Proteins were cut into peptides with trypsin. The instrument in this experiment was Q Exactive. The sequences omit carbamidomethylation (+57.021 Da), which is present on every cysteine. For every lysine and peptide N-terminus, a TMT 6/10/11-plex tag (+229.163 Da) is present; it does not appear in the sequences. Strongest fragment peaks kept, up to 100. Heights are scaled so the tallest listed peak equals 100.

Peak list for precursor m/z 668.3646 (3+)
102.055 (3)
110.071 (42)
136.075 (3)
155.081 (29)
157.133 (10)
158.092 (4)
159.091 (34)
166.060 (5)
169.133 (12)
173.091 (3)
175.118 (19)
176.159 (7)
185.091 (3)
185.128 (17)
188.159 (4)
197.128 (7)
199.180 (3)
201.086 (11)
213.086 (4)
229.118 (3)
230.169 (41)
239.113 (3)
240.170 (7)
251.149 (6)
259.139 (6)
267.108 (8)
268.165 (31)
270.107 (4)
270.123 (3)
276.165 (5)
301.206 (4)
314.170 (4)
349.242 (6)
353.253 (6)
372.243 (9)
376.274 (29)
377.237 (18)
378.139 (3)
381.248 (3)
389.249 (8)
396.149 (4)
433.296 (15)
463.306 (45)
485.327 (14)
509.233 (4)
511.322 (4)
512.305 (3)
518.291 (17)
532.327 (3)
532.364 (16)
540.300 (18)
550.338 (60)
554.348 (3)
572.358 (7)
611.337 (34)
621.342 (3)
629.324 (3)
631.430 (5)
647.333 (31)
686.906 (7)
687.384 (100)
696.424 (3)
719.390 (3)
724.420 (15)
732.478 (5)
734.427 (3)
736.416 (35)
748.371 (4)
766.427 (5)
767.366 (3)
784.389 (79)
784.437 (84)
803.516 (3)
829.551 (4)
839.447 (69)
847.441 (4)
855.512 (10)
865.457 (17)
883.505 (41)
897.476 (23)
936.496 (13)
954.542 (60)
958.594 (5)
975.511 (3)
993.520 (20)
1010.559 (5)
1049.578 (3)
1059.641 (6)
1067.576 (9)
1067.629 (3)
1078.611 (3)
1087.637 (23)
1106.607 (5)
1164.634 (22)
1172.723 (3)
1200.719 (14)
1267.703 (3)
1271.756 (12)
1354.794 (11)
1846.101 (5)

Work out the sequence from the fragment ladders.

From precursor m/z 668.3646 and charge 3+, the neutral mass comes to 2002.072 Da.

y series (read from the C-terminus; start 19.018, water plus a proton):
y1 175.118: +156.100 = R
y2 276.165: +101.047 = T
y3 389.249: +113.084 = L/I
y4 518.291: +129.042 = E
y5 647.333: +129.042 = E
y6 784.389: +137.056 = H
y7 897.476: +113.087 = L/I
y8 1010.559: +113.083 = L/I
y9 1067.576: +57.017 = G
y10 1164.634: +97.058 = P
From the final y ion to the whole peptide (MH+): 838.45 = an unassigned stretch

b series read N-terminus first; origin at a proton (1.007):
b1 377.237: +376.230 = F with the terminal +229.16
b2 540.300: +163.063 = Y
b3 611.337: +71.037 = A
b4 724.420: +113.083 = L/I
b5 839.447: +115.027 = D
b6 936.496: +97.049 = P
b7 993.520: +57.024 = G
b8 1106.607: +113.087 = L/I

The matched peptide is FYALDPGLIHEEITR, calculated mass 2002.073 Da. These steps cannot tell L from I.

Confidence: 99%
Annotation: 784.389 y6, 839.447 b5, 110.071 H immonium, 230.169 intact tag, 611.337 b3, 647.333 y5, 268.165 internal PGL, 897.476 y7, 1164.634 y10, 993.520 b7, 175.118 y1, 540.300 b2, 377.237 b1, 518.291 y4, 724.420 b4, 936.496 b6, 1067.576 y9, 389.249 y3, 259.139 y2-NH3, 349.242 a1, 1106.607 b8, 1010.559 y8, 276.165 y2, 396.149 internal HEE, 509.233 internal IHEE, 158.092 y1-NH3, 270.107 internal DPG, 1078.611 a8, 136.075 Y immonium, 381.248 internal PGLI, 975.511 b7-H2O, 629.324 y5-H2O, 767.366 y6-NH3, 1049.578 y9-H2O, 378.139 internal HEE-H2O, 696.424 a4, 102.055 E immonium, 512.305 a2